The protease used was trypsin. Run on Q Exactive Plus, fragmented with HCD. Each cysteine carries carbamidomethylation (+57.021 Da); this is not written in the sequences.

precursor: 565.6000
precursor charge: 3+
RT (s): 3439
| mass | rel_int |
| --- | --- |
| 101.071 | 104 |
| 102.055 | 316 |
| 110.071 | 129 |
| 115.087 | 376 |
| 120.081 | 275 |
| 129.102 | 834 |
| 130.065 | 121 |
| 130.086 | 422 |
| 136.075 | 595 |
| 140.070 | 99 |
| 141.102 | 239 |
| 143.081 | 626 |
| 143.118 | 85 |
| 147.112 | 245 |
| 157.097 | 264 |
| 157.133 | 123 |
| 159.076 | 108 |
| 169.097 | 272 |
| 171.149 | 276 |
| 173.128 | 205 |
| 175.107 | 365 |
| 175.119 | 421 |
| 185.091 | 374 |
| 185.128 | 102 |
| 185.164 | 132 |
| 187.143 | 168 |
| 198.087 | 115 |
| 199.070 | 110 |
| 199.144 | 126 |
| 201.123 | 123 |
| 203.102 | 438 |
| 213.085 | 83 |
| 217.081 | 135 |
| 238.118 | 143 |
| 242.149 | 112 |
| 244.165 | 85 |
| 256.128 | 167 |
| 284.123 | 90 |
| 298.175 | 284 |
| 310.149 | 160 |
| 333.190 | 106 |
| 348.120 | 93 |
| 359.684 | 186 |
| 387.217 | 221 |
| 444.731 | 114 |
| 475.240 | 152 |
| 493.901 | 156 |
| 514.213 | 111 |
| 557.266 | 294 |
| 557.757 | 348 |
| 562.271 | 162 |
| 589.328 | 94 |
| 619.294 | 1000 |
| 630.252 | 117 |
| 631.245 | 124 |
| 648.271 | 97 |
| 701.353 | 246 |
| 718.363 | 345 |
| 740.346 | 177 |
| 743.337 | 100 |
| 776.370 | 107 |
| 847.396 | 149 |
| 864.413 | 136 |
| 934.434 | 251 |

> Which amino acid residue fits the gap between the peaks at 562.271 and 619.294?
A residue mass of 57.021, that of glycine (G), matches the observed gap of 57.023.

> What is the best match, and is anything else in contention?
QTAM(+15.99)EALSEVGSYHR 99%

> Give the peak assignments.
{"a1": 101.071, "Imm-E": 102.055, "Imm-H": 110.071, "Imm-Y": 136.075, "y1": 175.119, "b2-NH3": 213.085, "b3-NH3": 284.123, "y5 2+": 310.149, "internal AM(+15.99)E": 348.120, "y6 2+": 359.684, "y3": 475.240, "y4": 562.271, "y5": 619.294, "b6-H2O": 630.252, "b6-NH3": 631.245, "b6": 648.271, "y6": 718.363, "b7-H2O": 743.337, "y7": 847.396, "y8": 934.434}

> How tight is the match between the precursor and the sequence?
The computed m/z is 565.5983; the error is therefore +3.1 ppm.

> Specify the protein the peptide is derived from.
C2 domain-containing protein (AXG93_1921s1210, A0A176WMR2), residues 1094 to 1108 (other genes whose proteins hold it: 1).